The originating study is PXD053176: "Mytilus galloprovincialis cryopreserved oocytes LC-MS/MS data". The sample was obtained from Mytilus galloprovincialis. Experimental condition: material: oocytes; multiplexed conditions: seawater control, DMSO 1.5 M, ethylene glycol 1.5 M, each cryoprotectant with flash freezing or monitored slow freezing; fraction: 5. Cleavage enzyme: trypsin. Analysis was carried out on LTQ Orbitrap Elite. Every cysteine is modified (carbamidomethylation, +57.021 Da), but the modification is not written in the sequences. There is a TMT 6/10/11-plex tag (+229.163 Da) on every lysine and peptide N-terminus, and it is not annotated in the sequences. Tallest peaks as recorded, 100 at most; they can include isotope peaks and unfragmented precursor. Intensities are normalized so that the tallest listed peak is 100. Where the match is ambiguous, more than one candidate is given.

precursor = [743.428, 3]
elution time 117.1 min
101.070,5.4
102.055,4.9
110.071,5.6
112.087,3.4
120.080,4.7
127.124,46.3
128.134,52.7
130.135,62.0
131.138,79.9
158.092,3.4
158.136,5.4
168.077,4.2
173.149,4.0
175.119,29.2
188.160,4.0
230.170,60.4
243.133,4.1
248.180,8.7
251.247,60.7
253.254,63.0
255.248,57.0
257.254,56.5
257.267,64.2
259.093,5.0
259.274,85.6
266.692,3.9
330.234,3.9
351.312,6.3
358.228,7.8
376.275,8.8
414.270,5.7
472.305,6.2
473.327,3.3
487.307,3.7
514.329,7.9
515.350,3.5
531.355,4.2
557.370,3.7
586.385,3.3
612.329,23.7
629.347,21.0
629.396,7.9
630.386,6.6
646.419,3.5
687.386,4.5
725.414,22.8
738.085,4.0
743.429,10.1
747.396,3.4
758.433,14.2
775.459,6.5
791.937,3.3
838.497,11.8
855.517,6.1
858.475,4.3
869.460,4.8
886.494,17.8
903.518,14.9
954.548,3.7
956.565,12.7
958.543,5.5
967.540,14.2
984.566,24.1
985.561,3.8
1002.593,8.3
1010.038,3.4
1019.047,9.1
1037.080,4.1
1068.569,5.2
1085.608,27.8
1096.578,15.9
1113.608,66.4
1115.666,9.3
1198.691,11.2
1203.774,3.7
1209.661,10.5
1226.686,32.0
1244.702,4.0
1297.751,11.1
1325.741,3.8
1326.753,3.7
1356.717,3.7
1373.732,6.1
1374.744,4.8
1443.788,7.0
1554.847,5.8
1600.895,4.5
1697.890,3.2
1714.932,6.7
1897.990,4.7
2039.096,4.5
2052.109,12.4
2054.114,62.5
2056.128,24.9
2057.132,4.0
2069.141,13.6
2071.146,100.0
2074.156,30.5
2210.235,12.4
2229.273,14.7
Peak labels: y1 +R 175.119, y2 2+ +K 266.692, y3 +N 646.419, y4 +E 775.459, y5 +Q 903.518, y6 +V 1002.593, y7 +L 1115.666, y8 +E 1244.702, y9 +E 1373.732, y9 2+ 687.386, y12 +DLI 1714.932, b1 +Q 358.228, b2 +R 514.329, b3 +D 629.347, b5 +LI 855.517, b6 +E 984.566, b7 +E 1113.608, b8 +L 1226.686, b9 +V 1325.741, b11 2+ +QE 791.937, y1-NH3 158.092, y2-NH3 515.350, y3-NH3 629.396, y4-NH3 758.433, y5-NH3 886.494, y9-NH3 1356.717, y12-NH3 1697.890, b3-NH3 612.329, b4-NH3 725.414, b5-NH3 838.497, b6-NH3 967.540, b7-NH3 1096.578, b8-NH3 1209.661, a1 330.234, a6 956.565, a7 1085.608, a8 1198.691, prec 3+ 743.429, imm Q 101.070, imm E 102.055, imm R-NH3 112.087, intact tag 230.170, tag reporter 127.124, tag reporter 128.134, tag reporter 130.135, tag reporter 131.138, b6 isotope 985.561, b9 isotope 1326.753, y9 isotope 1374.744
Likeliest peptide: QRDLIEELVQENKR, confident
Monoisotopic mass: 2227.2690 Da; Intensity explained: 49%; Bond coverage: 12 of 13; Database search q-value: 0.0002; Measured neutral mass: 2227.262 Da